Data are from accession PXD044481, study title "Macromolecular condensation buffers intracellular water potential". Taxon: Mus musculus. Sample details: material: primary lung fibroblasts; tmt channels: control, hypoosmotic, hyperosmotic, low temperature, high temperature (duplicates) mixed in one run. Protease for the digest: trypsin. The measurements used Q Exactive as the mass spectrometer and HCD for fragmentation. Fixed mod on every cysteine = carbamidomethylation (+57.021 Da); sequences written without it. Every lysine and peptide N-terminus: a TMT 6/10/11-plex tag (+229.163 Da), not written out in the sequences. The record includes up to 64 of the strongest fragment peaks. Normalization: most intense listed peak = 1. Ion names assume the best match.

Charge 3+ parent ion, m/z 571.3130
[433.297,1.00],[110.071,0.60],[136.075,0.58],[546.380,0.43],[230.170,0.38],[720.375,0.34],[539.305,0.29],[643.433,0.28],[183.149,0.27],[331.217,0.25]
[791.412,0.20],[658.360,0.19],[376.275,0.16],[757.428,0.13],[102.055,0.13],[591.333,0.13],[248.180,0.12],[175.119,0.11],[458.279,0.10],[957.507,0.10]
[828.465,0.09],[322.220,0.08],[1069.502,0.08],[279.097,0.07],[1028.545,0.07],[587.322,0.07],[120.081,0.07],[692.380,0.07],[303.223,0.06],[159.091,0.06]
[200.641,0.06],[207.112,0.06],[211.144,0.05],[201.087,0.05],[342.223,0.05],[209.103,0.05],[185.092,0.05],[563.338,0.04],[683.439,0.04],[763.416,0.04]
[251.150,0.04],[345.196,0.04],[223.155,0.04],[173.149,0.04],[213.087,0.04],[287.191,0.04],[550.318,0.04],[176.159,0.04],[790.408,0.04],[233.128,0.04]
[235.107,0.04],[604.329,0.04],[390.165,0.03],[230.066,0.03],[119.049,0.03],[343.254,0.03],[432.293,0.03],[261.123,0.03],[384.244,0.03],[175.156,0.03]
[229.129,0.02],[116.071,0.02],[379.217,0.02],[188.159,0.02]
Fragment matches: 376.275 (y1); 433.297 (y2); 546.380 (y3); 643.433 (y4); 322.220 (y4++); 331.217 (b1); 591.333 (b3); 720.375 (b4); 791.412 (b5); 1069.502 (b7); 303.223 (a1); 563.338 (a3); 692.380 (a4); 763.416 (a5); 183.149 (internal-PI-CO); 185.092 (internal-DP-CO); 201.087 (internal-EA); 207.112 (internal-AY-CO); 211.144 (internal-PI); 213.087 (internal-DP); 233.128 (internal-PY-CO); 235.107 (internal-AY); 261.123 (internal-PY); 279.097 (internal-YD); 390.165 (internal-PYE); 102.055 (imm(E)); 136.075 (imm(Y)); 230.170 (tag ion)
Best match: TPYEAYDPIGK, confident, 99%
Formula: C74[13C]8H124N14[15N]2O23; Precursor error: -3.7 ppm; Intensity explained: 64%; Backbone bonds with an ion: 8 of 10; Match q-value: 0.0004; Source protein: Kin of IRRE-like protein 1 (Kirrel1, Q80W68); Precursor neutral mass: 1710.917 Da; Residues the ladder does not order: P2-Y3, Y6-D7
Apparently also in the isolation window: LDEAVAEAHLGK, 3+, precursor 571.00. Ions: 458.279 (b2); 587.322 (b3); 658.360 (b4); 683.439 (y4); 757.428 (b5); 828.465 (b6); 957.507 (b7); 1028.545 (b8)